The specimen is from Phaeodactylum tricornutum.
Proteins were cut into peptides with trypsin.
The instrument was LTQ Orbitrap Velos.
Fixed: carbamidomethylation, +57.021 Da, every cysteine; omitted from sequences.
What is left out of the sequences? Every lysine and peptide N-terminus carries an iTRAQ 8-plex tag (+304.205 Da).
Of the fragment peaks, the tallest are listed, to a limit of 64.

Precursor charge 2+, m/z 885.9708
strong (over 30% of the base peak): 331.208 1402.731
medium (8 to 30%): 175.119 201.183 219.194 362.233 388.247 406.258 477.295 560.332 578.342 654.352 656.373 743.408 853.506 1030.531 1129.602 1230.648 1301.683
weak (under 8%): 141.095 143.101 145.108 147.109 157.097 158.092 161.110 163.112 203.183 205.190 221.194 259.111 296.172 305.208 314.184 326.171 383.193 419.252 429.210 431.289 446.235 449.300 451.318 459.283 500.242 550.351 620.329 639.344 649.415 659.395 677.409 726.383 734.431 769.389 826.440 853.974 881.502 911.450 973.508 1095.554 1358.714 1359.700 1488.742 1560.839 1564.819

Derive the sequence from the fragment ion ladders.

The precursor, m/z 885.9708 with charge state 2+, has neutral mass 1769.927 Da.

The y series goes from the C-terminus, and its starting value is water plus a proton (19.018):
y1 175.119: +156.101 = R
y? 331.208: +156.089 = perhaps R, or G + V (order unknown)
y? 446.235: +115.027 = D
y? 656.373: +210.138 = perhaps L/I + P (order unknown)
y? 743.408: +87.035 = S
From the final y ion to the full peptide (MH+): 1027.53 = a gap of unknown composition

Reading from the N-terminal end, the b series starts at a proton (1.007):
b1 406.258: +405.251 = T with the terminal +304.21
b2 477.295: +71.037 = A
b3 578.342: +101.047 = T
b4 677.409: +99.067 = V
b5 734.431: +57.022 = G
b6 881.502: +147.071 = F

Joining the ladders at b 881.502 and y 743.408: 147.03 = M(+15.99)

That gives TATVGFM[Oxidation]S[210.138]D[156.089]R; these steps do not settle the rest.

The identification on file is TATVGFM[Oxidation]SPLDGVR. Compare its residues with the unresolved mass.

PL weighs 210.137, for the gap of 210.138.
GV weighs 156.090, for the gap of 156.089.
Whole peptide: calculated 1769.929 Da, measured 1769.927.

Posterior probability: 0.99
Annotated peaks: 157.097 -> int(VG); 158.092 -> y1-NH3; 175.119 -> y1; 314.184 -> y3-NH3; 326.171 -> int(PLD); 331.208 -> y3; 383.193 -> int(PLDG); 406.258 -> b1; 429.210 -> y4-NH3; 446.235 -> y4; 449.300 -> a2; 459.283 -> b2-H2O; 477.295 -> b2; 550.351 -> a3; 560.332 -> b3-H2O; 578.342 -> b3; 639.344 -> y6-NH3; 649.415 -> a4; 656.373 -> y6; 659.395 -> b4-H2O; 677.409 -> b4; 726.383 -> y7-NH3; 734.431 -> b5; 743.408 -> y7; 826.440 -> y8-CH4SO; 853.506 -> a6; 853.974 -> parent-CH4SO 2+; 881.502 -> b6; 973.508 -> y9-CH4SO; 1030.531 -> y10-CH4SO; 1129.602 -> y11-CH4SO; 1230.648 -> y12-CH4SO; 1301.683 -> y13-CH4SO